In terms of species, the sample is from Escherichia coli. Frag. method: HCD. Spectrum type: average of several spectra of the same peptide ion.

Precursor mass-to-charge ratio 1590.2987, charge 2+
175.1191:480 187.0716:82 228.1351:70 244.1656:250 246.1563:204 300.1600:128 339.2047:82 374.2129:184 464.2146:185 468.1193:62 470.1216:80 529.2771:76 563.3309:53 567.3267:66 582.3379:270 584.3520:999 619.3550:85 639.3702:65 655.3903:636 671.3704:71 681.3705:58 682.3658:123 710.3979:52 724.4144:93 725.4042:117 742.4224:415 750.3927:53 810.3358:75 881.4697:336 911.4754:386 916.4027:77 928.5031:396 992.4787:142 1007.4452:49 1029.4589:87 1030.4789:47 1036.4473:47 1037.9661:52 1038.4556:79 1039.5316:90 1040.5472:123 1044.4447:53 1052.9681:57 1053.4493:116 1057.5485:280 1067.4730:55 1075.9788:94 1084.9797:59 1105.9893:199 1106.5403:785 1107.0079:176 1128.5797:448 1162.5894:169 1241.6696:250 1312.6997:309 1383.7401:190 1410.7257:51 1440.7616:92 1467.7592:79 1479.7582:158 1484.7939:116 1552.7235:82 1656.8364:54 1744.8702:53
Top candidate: C[Carbamidomethyl]HELALLRDTLNSGDTAALAEWSAPIQAR
Confidence: firm, 99%
Not ruled out: none
Modified residues: carbamidomethylation on C1
Calculated mass: 3178.5829 Da
Explained intensity: 52%
Cleavages seen: 14 of 28
Order taken from the database: C1-S13, G14-D15, P25-I26
Fragment annotation: 175.1191 -> y1 | 246.1563 -> y2 | 374.2129 -> y3 | 584.3520 -> y5 | 655.3903 -> y6 | 742.4224 -> y7 | 928.5031 -> y8 | 1057.5485 -> y9 | 1128.5797 -> y10 | 1241.6696 -> y11 | 1312.6997 -> y12 | 1383.7401 -> y13 | 1484.7939 -> y14 | 1656.8364 -> y16 | 567.3267 -> y5-NH3 | 724.4144 -> y7-H2O | 911.4754 -> y8-NH3 | 1039.5316 -> y9-H2O | 228.1351 -> internal LN | 339.2047 -> internal PIQ